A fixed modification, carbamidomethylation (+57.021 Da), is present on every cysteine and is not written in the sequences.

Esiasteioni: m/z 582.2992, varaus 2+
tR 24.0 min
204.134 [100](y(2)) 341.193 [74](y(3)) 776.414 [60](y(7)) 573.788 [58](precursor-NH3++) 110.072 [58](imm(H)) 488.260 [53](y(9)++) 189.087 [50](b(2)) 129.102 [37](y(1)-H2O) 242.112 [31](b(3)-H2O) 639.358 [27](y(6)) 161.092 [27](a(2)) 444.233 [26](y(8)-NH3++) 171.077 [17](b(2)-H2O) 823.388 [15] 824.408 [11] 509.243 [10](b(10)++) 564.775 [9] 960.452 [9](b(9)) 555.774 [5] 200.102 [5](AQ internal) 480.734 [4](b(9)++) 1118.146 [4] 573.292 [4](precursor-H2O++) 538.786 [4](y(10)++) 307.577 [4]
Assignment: STAQHNALHGK (confidence 99%)
Mods: none
Molecular formula: C48H78N18O16
Error: -0.4 ppm
Explained intensity: 93%
Bond coverage: 7 of 10
From protein: DUF2132 domain-containing protein (PP_1447, Q88MX1)
Position in protein: 11-21
Precursor neutral mass: 1162.584 Da
Residues the ladder does not order: A3-Q4, N6-L8

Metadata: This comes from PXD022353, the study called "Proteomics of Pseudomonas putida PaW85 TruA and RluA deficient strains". The sample originates from Pseudomonas putida KT2440. Experimental condition: strain: PaW85 (KT2440 isogenic); material: whole cells; genotype: wild type; medium: M9 glucose + casamino acids; time: mid-log phase. Cleaved with trypsin. Source instrument: LTQ Orbitrap XL.